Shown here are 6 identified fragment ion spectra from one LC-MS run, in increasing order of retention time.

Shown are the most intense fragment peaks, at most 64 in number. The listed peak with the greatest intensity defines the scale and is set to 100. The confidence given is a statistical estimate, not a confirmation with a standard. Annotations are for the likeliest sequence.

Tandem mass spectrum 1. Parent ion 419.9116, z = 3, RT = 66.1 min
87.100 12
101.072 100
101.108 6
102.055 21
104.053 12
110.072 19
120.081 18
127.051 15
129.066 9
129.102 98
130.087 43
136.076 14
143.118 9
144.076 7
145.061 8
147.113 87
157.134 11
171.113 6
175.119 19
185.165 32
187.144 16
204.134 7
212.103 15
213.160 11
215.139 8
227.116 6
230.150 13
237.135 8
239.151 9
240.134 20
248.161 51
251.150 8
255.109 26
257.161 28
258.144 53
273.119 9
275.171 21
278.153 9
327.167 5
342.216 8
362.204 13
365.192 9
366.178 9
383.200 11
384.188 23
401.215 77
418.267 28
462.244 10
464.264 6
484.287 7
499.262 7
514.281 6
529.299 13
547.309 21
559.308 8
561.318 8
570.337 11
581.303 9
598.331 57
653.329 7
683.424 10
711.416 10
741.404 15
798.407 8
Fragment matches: 147.113 y1 +K, 248.161 y2 +T, 418.267 y4 +GI, 547.309 y5 +Q[Deamidated], 213.160 b2 +VL, 484.287 b4 +RD, 598.331 b5 +N, 711.416 b6 +I, 129.102 y1-H2O, 130.087 y1-NH3, 230.150 y2-H2O, 529.299 y5-H2O, 514.281 y9-H2O 2+, 581.303 b5-NH3, 185.165 a2, 570.337 a5, 683.424 a6, 499.262 int(LRDN), 101.108 Imm-K
Match: VLRDNIQ[Deamidated]GITK [very strong]
Molecular formula: C54H96N16O18 | Explained intensity: 41% | Protein match: Histone H4 (H4C1, P62805)

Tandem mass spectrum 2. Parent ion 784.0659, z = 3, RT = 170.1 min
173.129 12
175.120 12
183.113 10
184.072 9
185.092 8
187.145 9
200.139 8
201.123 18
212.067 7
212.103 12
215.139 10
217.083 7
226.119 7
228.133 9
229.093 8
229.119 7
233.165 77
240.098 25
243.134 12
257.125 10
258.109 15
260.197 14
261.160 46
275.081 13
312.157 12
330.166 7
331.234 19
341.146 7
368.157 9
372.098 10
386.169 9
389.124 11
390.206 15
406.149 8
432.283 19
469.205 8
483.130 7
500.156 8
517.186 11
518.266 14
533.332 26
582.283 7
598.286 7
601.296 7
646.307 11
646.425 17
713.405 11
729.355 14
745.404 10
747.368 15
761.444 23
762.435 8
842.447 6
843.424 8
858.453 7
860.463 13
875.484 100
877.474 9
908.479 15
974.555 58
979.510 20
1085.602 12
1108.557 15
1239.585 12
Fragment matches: 260.197 y2 +LK, 331.234 y3 +A, 432.283 y4 +T, 533.332 y5 +T, 646.425 y6 +L, 761.444 y7 +D, 875.484 y8 +N, 974.555 y9 +V, 261.160 b2 +FL, 390.206 b3 +E, 518.266 b4 +Q, 747.368 b6 +QT, 860.463 b7 +L, 858.453 y8-NH3, 1085.602 y10-NH3, 729.355 b6-H2O, 842.447 b7-H2O, 843.424 b7-NH3, 233.165 a2, 187.145 int(TL-CO), 200.139 int(QV-CO), 201.123 int(DL-CO), 215.139 int(TL), 228.133 int(QV), 229.093 int(NN), 229.119 int(DL), 240.098 int(EQ-H2O), 243.134 int(LE), 257.125 int(QQ), 258.109 int(EQ), 275.081 int(C[Carbamidomethyl]N), 312.157 int(DLT-H2O), 330.166 int(DLT), 368.157 int(EQQ-H2O), 386.169 int(EQQ), 389.124 int(C[Carbamidomethyl]NN), 517.186 int(C[Carbamidomethyl]NNQ)
Match: FLEQQTLC[Carbamidomethyl]NNQVNDLTTALK [very strong]
Molecular formula: C100H164N28O35S | Explained intensity: 73% | Protein match: Small kinetochore-associated protein (KNSTRN, Q9Y448)

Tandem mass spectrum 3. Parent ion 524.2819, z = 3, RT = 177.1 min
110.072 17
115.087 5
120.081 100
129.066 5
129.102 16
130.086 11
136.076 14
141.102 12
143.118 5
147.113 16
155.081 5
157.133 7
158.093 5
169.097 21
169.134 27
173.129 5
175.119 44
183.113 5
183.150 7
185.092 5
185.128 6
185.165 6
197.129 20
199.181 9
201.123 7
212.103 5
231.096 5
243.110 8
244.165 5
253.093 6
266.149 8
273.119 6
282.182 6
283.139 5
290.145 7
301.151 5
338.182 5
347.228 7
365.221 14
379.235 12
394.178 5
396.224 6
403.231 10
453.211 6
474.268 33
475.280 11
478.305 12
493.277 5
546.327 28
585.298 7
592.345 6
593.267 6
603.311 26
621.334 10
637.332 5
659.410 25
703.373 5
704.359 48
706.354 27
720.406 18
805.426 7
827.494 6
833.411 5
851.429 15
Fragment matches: 175.119 y1 +R, 290.145 y2 +D, 403.231 y3 +L, 474.268 y4 +A, 603.311 y5 +Q[Deamidated], 704.359 y6 +T, 851.429 y7 +F, 197.129 b2 +VP, 365.221 b4 +PA, 478.305 b5 +I, 592.345 b6 +N, 720.406 b7 +Q, 158.093 y1-NH3, 273.119 y2-NH3, 585.298 y5-H2O, 833.411 y7-H2O, 703.373 b7-NH3, 169.134 a2, 141.102 int(PA-CO), 157.133 int(AI-CO), 169.097 int(PA), 185.128 int(AI), 231.096 int(TQ[Deamidated]), 243.110 int(NQ), 266.149 int(PPA), 282.182 int(PAI), 379.235 int(PPAI), 396.224 int(PAIN), 493.277 int(PPAIN), 621.334 int(PPAINQ), 120.081 Imm-F
Match: VPPAINQFTQ[Deamidated]ALDR [very strong]
Molecular formula: C70H111N19O22 | Explained intensity: 63% | Protein match: Large ribosomal subunit protein eL8 (RPL7A, P62424)

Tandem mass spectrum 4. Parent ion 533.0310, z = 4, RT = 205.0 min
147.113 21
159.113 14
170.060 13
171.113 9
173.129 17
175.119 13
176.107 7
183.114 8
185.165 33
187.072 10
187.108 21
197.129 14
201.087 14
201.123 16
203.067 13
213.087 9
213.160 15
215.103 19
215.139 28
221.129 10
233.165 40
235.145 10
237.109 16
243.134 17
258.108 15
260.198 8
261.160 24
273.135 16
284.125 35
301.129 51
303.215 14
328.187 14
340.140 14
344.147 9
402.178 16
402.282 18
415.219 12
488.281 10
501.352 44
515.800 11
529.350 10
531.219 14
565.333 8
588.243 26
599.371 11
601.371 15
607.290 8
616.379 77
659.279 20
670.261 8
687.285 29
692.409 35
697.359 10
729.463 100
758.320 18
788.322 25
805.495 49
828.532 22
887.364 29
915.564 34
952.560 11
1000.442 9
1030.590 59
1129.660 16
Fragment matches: 147.113 y1 +K, 303.215 y2 +R, 402.282 y3 +V, 501.352 y4 +V, 616.379 y5 +D, 729.463 y6 +L, 828.532 y7 +V, 915.564 y8 +S, 1030.590 y9 +D, 515.800 y9 2+, 1129.660 y10 +V, 565.333 y10 2+, 1000.442 b9, 258.108 int(EGA), 328.187 int(LVD), 402.178 int(HYT), 415.219 int(LVDS), 531.219 int(HYTE)
Match: [Acetyl]-GHYTEGAELVDSVLDVVRK [very strong]
Molecular formula: C93H149N25O32 | Explained intensity: 38%

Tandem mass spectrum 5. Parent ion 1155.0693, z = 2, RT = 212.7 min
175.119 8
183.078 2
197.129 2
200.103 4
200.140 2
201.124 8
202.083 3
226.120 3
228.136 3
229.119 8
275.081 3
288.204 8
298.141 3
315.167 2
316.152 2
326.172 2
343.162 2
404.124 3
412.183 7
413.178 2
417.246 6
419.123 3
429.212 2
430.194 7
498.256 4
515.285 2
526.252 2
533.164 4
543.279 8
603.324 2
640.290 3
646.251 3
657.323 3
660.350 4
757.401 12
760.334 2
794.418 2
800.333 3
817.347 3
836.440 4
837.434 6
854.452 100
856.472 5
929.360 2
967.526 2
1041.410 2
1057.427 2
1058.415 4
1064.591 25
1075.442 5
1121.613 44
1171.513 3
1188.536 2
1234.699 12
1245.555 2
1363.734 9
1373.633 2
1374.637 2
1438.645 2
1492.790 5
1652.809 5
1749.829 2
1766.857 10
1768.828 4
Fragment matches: 175.119 y1 +R, 288.204 y2 +I, 417.246 y3 +E, 603.324 y4 +W, 660.350 y5 +G, 757.401 y6 +P, 854.452 y7 +P, 967.526 y8 +L, 1064.591 y9 +P, 1121.613 y10 +G, 1234.699 y11 +L, 1363.734 y12 +E, 1492.790 y13 +E, 1652.809 y14 +C[Carbamidomethyl], 1766.857 y15 +N, 229.119 b2 +DL, 316.152 b3 +S, 430.194 b4 +N, 543.279 b5 +I, 657.323 b6 +N, 817.347 b7 +C[Carbamidomethyl], 1075.442 b9 +EE, 1188.536 b10 +L, 1245.555 b11 +G, 836.440 y7-H2O, 837.434 y7-NH3, 1749.829 y15-NH3, 298.141 b3-H2O, 412.183 b4-H2O, 526.252 b5-NH3, 640.290 b6-NH3, 800.333 b7-NH3, 929.360 b8-NH3, 1057.427 b9-H2O, 1058.415 b9-NH3, 1171.513 b10-NH3, 1438.645 b13-NH3, 201.124 a2, 515.285 a5, 200.140 int(NI-CO), 202.083 int(SN), 228.136 int(NI), 275.081 int(NC[Carbamidomethyl]), 315.167 int(LSN), 404.124 int(NC[Carbamidomethyl]E), 419.123 int(C[Carbamidomethyl]EE), 429.212 int(WEI), 533.164 int(NC[Carbamidomethyl]EE)
Match: DLSNINC[Carbamidomethyl]EELGPLPPGWEIR [very strong]
Molecular formula: C101H157N27O33S | Explained intensity: 90% | Protein match: E3 ubiquitin-protein ligase SMURF2 (SMURF2, Q9HAU4)

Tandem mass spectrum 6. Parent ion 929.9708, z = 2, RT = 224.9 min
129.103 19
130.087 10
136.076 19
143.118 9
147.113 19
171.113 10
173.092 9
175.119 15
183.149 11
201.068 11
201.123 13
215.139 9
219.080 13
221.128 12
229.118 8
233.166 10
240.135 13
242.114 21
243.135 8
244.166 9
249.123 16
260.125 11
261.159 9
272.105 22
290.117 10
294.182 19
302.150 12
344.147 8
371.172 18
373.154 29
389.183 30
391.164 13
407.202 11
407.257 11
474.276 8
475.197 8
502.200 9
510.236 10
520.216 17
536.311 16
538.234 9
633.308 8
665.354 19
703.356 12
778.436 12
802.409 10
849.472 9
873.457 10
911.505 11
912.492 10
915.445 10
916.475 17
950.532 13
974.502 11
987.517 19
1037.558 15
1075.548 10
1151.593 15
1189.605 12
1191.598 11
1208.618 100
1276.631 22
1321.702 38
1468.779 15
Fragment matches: 147.113 y1 +K, 294.182 y2 +F, 536.311 y4 +EL, 665.354 y5 +Q[Deamidated], 778.436 y6 +I, 849.472 y7 +A, 1037.558 y9 +ST, 1151.593 y10 +N, 1208.618 y11 +G, 1321.702 y12 +I, 1468.779 y13 +F, 219.080 b2 +MS, 290.117 b3 +A, 391.164 b4 +T, 538.234 b5 +F, 129.103 y1-H2O, 130.087 y1-NH3, 1191.598 y11-NH3, 201.068 b2-H2O, 272.105 b3-H2O, 373.154 b4-H2O, 633.308 b6-H2O, 510.236 a5, 143.118 int(IG-CO), 171.113 int(IG), 173.092 int(AT), 215.139 int(IQ[Deamidated]-CO), 221.128 int(TF-CO), 233.166 int(FI-CO), 242.114 int(SAT-H2O), 243.135 int(IQ[Deamidated]), 249.123 int(TF), 260.125 int(SAT), 261.159 int(FI)
Match: MSATFIGNSTAIQ[Deamidated]ELFK [very strong]
Molecular formula: C83H131N19O27S | Explained intensity: 60%

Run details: Sample source (organism): Homo sapiens. Recorded for this sample: material: cell line; strain: HEYA8. enzyme=trypsin. The fragmentation method was HCD.